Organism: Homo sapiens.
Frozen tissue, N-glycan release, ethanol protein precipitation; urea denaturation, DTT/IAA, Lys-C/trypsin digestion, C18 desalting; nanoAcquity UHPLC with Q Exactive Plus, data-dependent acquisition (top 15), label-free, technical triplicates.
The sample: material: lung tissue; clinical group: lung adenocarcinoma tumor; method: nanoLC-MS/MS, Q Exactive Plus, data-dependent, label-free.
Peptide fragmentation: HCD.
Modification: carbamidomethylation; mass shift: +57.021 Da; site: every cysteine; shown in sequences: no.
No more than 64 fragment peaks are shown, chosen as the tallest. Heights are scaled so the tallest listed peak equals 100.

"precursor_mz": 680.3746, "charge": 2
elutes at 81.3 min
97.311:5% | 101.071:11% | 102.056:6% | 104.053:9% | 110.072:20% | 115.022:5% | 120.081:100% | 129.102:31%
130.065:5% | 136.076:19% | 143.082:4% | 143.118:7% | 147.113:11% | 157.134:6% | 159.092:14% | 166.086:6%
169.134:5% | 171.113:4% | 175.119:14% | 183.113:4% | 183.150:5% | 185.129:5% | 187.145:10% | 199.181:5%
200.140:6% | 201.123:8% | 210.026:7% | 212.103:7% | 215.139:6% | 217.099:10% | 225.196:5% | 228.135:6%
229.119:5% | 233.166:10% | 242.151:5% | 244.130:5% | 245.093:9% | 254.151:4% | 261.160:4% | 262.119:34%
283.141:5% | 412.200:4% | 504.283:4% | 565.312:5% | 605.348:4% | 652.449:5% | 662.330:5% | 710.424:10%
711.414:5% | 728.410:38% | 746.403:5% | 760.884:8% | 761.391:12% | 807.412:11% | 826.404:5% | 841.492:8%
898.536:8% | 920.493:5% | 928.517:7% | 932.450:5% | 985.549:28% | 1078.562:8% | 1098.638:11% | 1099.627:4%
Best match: FNLGSLPWQGLK [firm, 99%]
Molecular formula: C65H98N16O16 | Calculated mass: 1358.7347 Da | Explained intensity: 53% | Backbone bonds with an ion: 6 of 11 | Measured neutral mass: 1358.735 Da
Fragment matches:
| m/z | ion |
|---|---|
| 101.071 | Q immonium |
| 120.081 | F immonium |
| 129.102 | y1-H2O |
| 143.118 | int. LG-CO |
| 147.113 | y1 |
| 159.092 | W immonium |
| 171.113 | int. LG |
| 183.113 | int. SL-H2O |
| 200.140 | int. NL-CO |
| 201.123 | int. SL |
| 228.135 | int. NL |
| 245.093 | b2-NH3 |
| 262.119 | b2 |
| 412.200 | int. PWQ |
| 728.410 | y6 |
| 841.492 | y7 |
| 928.517 | y8 |
| 985.549 | y9 |
| 1098.638 | y10 |